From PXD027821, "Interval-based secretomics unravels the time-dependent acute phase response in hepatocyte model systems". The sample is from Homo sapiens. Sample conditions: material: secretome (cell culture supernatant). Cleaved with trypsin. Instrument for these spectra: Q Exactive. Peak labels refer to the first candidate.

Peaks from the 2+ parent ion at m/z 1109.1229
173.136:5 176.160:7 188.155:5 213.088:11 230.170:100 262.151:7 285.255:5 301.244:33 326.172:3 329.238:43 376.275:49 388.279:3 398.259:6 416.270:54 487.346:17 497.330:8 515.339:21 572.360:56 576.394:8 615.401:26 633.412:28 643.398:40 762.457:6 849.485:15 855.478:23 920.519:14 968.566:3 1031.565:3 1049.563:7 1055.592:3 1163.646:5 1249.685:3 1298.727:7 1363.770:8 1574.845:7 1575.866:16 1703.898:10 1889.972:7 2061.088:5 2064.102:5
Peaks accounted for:
m/z 376.275: y(1) +K[+229.1629]
m/z 576.394: y(3) +SI
m/z 633.412: y(4) +G
m/z 762.457: y(5) +E
m/z 849.485: y(6) +S
m/z 920.519: y(7) +A
m/z 1049.563: y(8) +E
m/z 1249.685: y(10) +SL
m/z 1574.845: y(13) +PDL
m/z 329.238: b(1) +[+229.1629]-V
m/z 416.270: b(2) +S
m/z 515.339: b(3) +V
m/z 572.360: b(4) +G
m/z 643.398: b(5) +A
m/z 855.478: b(7) +PD
m/z 968.566: b(8) +L
m/z 1055.592: b(9) +S
m/z 615.401: y(4)-H2O
m/z 1031.565: y(8)-H2O
m/z 398.259: b(2)-H2O
m/z 497.330: b(3)-H2O
m/z 301.244: a(1)
m/z 388.279: a(2)
m/z 487.346: a(3)
m/z 213.088: internal PD
m/z 326.172: internal PDL
m/z 230.170: whole tag
Proposed sequence: [+229.1629]-VSVGAPDLSLEASEGSIK[+229.1629]
Confidence: confident
Calculated mass: 2216.2306 Da
Matched intensity: 87%
Cleavages seen: 15 of 17
Protein's organism: Homo sapiens
Order taken from the database: P6-D7, S16-I17